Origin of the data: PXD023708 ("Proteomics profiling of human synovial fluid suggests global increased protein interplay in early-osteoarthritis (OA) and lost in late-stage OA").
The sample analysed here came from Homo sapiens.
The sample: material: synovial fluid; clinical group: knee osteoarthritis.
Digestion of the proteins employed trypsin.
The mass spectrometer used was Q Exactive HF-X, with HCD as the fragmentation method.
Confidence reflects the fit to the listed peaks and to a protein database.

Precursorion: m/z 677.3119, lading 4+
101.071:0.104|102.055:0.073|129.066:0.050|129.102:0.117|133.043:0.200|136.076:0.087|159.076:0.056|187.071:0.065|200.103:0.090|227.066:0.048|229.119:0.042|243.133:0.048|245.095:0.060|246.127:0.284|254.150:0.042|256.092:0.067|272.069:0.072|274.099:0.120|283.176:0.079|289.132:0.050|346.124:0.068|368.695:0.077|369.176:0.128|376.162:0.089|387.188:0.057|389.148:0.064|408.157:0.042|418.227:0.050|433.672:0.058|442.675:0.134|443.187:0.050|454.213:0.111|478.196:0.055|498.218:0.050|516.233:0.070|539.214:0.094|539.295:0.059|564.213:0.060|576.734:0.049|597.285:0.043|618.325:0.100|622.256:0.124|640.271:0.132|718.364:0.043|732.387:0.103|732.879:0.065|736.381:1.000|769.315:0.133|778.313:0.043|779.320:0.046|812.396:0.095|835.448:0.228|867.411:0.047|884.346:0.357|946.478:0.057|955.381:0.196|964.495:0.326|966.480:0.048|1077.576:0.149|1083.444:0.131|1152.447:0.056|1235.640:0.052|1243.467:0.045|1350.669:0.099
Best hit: KC(cam)SYTEDAQC(cam)IDGTIEVPK(cam)C(cam)FK (75%)
Peak identities: 454.21 = y(3)+; 736.38 = y(5)+; 368.70 = y(5)++; 246.13 = y(5)+++; 835.45 = y(6)+; 418.23 = y(6)++; 964.50 = y(7)+; 1077.58 = y(8)+; 539.30 = y(8)++; 1235.64 = y(10)+; 618.33 = y(10)++; 1350.67 = y(11)+; 732.39 = y(12)++; 812.40 = y(13)++; 289.13 = b(2)+; 376.16 = b(3)+; 640.27 = b(5)+; 769.32 = b(6)+; 884.35 = b(7)+; 442.68 = b(7)++; 955.38 = b(8)+; 478.20 = b(8)++; 1083.44 = b(9)+; 1243.47 = b(10)+; 129.10 = y(1)-H2O+; 946.48 = y(7)-H2O+; 867.41 = y(14)-H2O++; 622.26 = b(5)-H2O+; 433.67 = b(7)-H2O++; 159.08 = internal GT; 187.07 = internal DA; 200.10 = internal AQ; 229.12 = internal ID; 243.13 = internal IE; 283.18 = internal PK(cam); 346.12 = internal TED; 387.19 = internal IDGT; 389.15 = internal C(cam)ID; 101.07 = imm. Q; 102.06 = imm. E; 133.04 = imm. C(cam); 136.08 = imm. Y